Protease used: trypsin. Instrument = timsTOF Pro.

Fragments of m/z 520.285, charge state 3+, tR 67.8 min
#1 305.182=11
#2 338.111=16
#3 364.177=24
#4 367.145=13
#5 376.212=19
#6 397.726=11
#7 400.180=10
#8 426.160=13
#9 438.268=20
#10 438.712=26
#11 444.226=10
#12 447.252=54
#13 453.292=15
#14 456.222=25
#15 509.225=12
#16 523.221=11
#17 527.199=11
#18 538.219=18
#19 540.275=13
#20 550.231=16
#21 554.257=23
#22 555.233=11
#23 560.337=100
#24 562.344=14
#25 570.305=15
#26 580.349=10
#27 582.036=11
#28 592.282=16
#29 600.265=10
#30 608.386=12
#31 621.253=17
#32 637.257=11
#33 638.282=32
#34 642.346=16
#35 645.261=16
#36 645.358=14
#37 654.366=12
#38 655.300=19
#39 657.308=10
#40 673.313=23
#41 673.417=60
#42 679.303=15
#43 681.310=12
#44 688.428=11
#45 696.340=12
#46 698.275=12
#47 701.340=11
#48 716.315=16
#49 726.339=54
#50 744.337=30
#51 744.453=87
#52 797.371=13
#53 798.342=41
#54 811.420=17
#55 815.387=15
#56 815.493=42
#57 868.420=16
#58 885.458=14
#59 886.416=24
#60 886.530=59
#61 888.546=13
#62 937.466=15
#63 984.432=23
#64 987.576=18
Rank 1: VNDAATTAAAIIAASAK [almost certain]
PTMs: none; Intensity explained: 53%; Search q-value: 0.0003
Assignments:
#1 305.182=11 (y3)
#2 338.111=16 (none)
#3 364.177=24 (none)
#4 367.145=13 (none)
#5 376.212=19 (y4)
#6 397.726=11 (none)
#7 400.180=10 (b4)
#8 426.160=13 (none)
#9 438.268=20 (none)
#10 438.712=26 (none)
#11 444.226=10 (none)
#12 447.252=54 (y5)
#13 453.292=15 (none)
#14 456.222=25 (none)
#15 509.225=12 (none)
#16 523.221=11 (none)
#17 527.199=11 (none)
#18 538.219=18 (none)
#19 540.275=13 (none)
#20 550.231=16 (none)
#21 554.257=23 (b6-H2O)
#22 555.233=11 (b6-NH3)
#23 560.337=100 (y6)
#24 562.344=14 (none)
#25 570.305=15 (none)
#26 580.349=10 (none)
#27 582.036=11 (none)
#28 592.282=16 (none)
#29 600.265=10 (none)
#30 608.386=12 (none)
#31 621.253=17 (none)
#32 637.257=11 (none)
#33 638.282=32 (none)
#34 642.346=16 (none)
#35 645.261=16 (none)
#36 645.358=14 (none)
#37 654.366=12 (none)
#38 655.300=19 (b7-H2O)
#39 657.308=10 (none)
#40 673.313=23 (b7)
#41 673.417=60 (y7)
#42 679.303=15 (none)
#43 681.310=12 (none)
#44 688.428=11 (none)
#45 696.340=12 (none)
#46 698.275=12 (none)
#47 701.340=11 (none)
#48 716.315=16 (none)
#49 726.339=54 (b8-H2O)
#50 744.337=30 (b8)
#51 744.453=87 (y8)
#52 797.371=13 (b9-H2O)
#53 798.342=41 (b9-NH3)
#54 811.420=17 (none)
#55 815.387=15 (b9)
#56 815.493=42 (y9)
#57 868.420=16 (b10-H2O)
#58 885.458=14 (none)
#59 886.416=24 (b10)
#60 886.530=59 (y10)
#61 888.546=13 (none)
#62 937.466=15 (none)
#63 984.432=23 (none)
#64 987.576=18 (y11)